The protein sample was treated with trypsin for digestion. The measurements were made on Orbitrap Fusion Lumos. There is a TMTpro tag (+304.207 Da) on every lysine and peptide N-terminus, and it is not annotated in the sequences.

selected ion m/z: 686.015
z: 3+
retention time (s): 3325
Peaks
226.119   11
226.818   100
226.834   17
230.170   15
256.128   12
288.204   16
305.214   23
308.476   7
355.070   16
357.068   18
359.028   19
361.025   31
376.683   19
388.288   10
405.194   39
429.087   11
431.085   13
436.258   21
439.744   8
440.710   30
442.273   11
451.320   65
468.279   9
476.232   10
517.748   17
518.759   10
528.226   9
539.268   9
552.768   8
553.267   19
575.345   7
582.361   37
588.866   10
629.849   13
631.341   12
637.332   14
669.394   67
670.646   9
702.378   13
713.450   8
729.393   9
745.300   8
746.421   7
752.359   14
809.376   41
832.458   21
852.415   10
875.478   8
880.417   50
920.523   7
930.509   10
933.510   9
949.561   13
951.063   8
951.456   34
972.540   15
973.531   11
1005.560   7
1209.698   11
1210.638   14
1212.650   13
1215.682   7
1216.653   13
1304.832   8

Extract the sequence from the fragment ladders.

The precursor is at m/z 686.015, its charge is 3+, and its neutral mass is 2055.023 Da.

Reading the y ions from the C-terminus, with water plus a proton (19.018) as the start:
y1 451.320: +432.302 = K(+304.21)
y2 582.361: +131.041 = M
y3 669.394: +87.033 = S
y4 832.458: +163.064 = Y
y5 933.510: +101.052 = T
From the last y ion to the whole peptide (MH+): 1122.52 = a gap, not read here

Reading the b ions from the N-terminus, with a proton (1.007) as the start:
b1 436.258: +435.251 = M with the terminal +304.21
b3 637.332: +201.074 = tentatively N + S, order unknown
b4 752.359: +115.027 = D
b5 809.376: +57.017 = G
b6 880.417: +71.041 = A
b7 951.456: +71.039 = A

Joining the ladders at b 951.456 and y 933.510: 172.07 = tentatively A + T, order unknown

These singly charged ions give only part of the sequence: M(201.074 Da)DGAA(172.07 Da)TYSMK.

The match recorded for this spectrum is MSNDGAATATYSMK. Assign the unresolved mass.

- SN: calculated 201.075, observed 201.074
- TA: calculated 172.085, observed 172.07
The peptide's calculated mass is 2055.026 Da.

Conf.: 99%
Fragment matches:
- 451.320: y1
- 582.361: y2
- 669.394: y3
- 832.458: y4
- 933.510: y5
- 436.258: b1
- 637.332: b3
- 752.359: b4
- 809.376: b5
- 880.417: b6
- 951.456: b7
- 305.214: tag ion